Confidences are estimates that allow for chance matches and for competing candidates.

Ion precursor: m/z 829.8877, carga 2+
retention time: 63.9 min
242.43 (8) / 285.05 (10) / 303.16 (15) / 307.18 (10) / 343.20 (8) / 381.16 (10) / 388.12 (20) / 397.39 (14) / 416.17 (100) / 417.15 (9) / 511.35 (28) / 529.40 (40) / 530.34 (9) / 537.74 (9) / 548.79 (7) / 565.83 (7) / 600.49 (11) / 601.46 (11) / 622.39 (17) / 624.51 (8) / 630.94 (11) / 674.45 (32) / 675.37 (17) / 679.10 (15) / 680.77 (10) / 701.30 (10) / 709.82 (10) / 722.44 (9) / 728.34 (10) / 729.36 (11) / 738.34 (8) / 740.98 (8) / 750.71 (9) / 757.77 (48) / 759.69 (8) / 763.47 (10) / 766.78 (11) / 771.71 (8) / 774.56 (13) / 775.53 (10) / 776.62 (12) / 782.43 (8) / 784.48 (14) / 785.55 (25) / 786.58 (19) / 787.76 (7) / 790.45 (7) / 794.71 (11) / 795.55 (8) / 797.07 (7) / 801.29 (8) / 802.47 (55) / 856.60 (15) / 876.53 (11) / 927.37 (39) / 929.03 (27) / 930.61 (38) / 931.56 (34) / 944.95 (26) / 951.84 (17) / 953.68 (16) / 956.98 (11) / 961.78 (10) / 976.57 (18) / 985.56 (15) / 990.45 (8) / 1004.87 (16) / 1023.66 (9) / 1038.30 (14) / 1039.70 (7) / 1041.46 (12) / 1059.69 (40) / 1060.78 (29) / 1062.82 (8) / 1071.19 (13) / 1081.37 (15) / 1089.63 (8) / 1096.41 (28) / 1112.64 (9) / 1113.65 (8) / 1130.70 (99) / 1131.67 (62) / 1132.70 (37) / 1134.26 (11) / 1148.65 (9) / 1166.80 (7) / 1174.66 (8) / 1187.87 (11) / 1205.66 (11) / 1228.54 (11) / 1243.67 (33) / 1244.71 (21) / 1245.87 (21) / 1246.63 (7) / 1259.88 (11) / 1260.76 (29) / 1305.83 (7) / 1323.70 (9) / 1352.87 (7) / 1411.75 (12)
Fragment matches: 307.18 -> y2 | 674.45 -> y5 | 802.47 -> y6 | 930.61 -> y7 | 1059.69 -> y8 | 1130.70 -> y9 | 1243.67 -> y10 | 679.10 -> y11^2+ | 303.16 -> b2 | 416.17 -> b3 | 529.40 -> b4 | 600.49 -> b5 | 985.56 -> b8 | 1148.65 -> b9 | 1205.66 -> b10 | 1352.87 -> b11 | 1112.64 -> y9-H2O | 511.35 -> y4 or b4-H2O | 417.15 -> b3 isotope | 530.34 -> b4 isotope | 675.37 -> y5 isotope | 1060.78 -> y8 isotope | 1131.67 -> y9 isotope | 1244.71 -> y10 isotope
Sequence: [Formyl]-C[Carbamidomethyl]NLLAEKQYGFC[Carbamidomethyl]K
Match confidence: 90%
Precursor mass error: +1.0 ppm
Backbone bonds with an ion: 10 of 12
Precursor neutral mass: 1657.761 Da
Residues whose order the peaks leave open: C1-N2, C12-K13

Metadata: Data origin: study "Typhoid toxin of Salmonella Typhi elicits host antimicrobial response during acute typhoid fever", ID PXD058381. The sample was taken from Homo sapiens. The digestion used trypsin. Tandem mass spectra were obtained on LTQ Orbitrap Elite by means of CID fragmentation. Low-resolution MS/MS; allow 0.5 m/z on fragment masses.